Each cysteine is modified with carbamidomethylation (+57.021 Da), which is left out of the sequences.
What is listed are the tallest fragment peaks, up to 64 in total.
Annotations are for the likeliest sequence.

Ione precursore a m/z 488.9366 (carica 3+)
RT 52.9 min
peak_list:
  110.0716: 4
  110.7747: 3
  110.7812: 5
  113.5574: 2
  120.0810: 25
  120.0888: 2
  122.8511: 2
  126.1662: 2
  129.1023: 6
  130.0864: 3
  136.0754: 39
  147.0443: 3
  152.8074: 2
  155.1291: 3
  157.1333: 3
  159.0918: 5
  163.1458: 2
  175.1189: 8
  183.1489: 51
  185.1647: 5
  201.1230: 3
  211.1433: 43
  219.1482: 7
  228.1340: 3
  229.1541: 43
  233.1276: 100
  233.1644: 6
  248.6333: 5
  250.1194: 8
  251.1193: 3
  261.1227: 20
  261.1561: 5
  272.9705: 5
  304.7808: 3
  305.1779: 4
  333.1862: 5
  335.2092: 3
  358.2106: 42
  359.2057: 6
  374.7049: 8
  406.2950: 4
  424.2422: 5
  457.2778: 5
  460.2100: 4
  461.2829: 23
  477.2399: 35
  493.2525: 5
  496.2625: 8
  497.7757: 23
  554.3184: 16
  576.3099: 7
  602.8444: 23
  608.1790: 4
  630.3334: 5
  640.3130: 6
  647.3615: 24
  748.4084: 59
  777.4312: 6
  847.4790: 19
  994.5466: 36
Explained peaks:
y1 +R	175.1189
y3 +TG	333.1862
y4 +K	461.2829
y5 +W	647.3615
y6 +T	748.4084
y6²⁺	374.7049
y7 +V	847.4790
y7²⁺	424.2422
y8 +F	994.5466
y8²⁺	497.7757
y9²⁺ +L	554.3184
y10²⁺ +P	602.8444
b2 +PY	261.1227
y5-NH3	630.3334
a2	233.1276
int(PL-CO)	183.1489
int(VT)	201.1230
int(PL)	211.1433
int(PLF)	358.2106
int(PLFV)	457.2778
F immonium	120.0810
Y immonium	136.0754
W immonium	159.0918
Peptide: PYPLFVTWKTGR [99%]
Modified residues: none
Elemental formula: C72H105N17O16
Mass error: -3.1 ppm
Share of listed intensity explained: 72%
Bonds covered: 9 of 11
Protein: AMMECR1-like protein (AMMECR1L, Q6DCA0)
Observed mass: 1463.788 Da
Residues whose order the peaks leave open: P1-Y2, T10-G11

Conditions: Taxon: Homo sapiens. Fragmentation: HCD.